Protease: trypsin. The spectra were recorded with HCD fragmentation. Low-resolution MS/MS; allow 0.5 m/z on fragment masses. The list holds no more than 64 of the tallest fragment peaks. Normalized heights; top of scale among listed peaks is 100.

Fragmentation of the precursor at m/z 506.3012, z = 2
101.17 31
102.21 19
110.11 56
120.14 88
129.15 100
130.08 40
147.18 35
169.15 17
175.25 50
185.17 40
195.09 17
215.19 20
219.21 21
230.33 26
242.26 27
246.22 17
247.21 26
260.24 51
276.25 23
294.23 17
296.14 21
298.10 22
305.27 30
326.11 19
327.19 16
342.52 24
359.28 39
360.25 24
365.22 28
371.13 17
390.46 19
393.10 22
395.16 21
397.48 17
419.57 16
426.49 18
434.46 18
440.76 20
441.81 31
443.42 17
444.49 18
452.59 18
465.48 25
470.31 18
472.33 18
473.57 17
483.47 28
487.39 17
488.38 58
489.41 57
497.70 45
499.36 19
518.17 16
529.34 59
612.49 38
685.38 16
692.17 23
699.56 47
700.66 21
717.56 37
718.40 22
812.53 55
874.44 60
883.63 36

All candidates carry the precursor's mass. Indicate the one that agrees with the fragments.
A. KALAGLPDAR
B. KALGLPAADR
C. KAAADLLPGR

Best fit: B
Matched ions (b and y): 8 for A, 10 for B and 8 for C.

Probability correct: 0.98
Labelled peaks: {"101.17": "a1", "175.25": "y1", "465.48": "b5-H2O", "483.47": "b5", "497.70": "p-H2O++", "529.34": "y5", "699.56": "y7", "700.66": "y7 iso1", "812.53": "y8", "883.63": "y9"}